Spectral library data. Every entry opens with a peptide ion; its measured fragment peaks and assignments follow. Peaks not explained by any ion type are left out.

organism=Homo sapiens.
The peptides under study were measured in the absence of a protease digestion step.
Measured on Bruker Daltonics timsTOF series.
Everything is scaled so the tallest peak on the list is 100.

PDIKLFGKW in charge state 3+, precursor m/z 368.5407
213.0810  14% = b2
298.1710  9% = a3
326.1630  9% = b3
333.1850  44% = y2
390.2080  38% = y3
470.2910  34% = int(DIKL)
519.2670  22% = y4-18
537.2750  30% = y4
650.3670  100% = y5
778.4570  71% = y6
891.5300  54% = y7
Probability correct: 0.99

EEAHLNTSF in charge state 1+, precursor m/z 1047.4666
354.1650  6% = y3
439.1870  22% = a4
449.1730  18% = b4-18
467.1850  83% = b4
552.2740  29% = a5
562.2590  7% = b5-18
580.2670  89% = b5
676.2970  14% = b6-18
694.3110  69% = b6
701.3180  6% = y6-17
718.3440  50% = y6
777.3440  20% = b7-18
789.3820  42% = y7
795.3580  80% = b7
864.3740  24% = b8-18
865.3660  6% = b8-17
882.3920  51% = b8
1029.4580  100% = p-18
Probability correct: 0.99

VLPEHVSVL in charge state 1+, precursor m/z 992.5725
364.1600  16% = int(PEH)
366.1700  9% = int(EHV)
423.2350  6% = int(HVSV)
463.2220  26% = int(PEHV)
548.3110  12% = a5
550.2600  16% = int(PEHVS)
554.3250  29% = y5
576.3120  35% = b5
647.3840  21% = a6
649.3300  22% = int(PEHVSV)
675.3780  87% = b6
734.4240  4% = a7
744.4040  24% = b7-18
762.4100  58% = b7
780.4210  100% = y7
833.4910  10% = a8
843.4680  49% = b8-18
861.4820  46% = b8
974.5610  19% = p-18
Probability correct: 0.99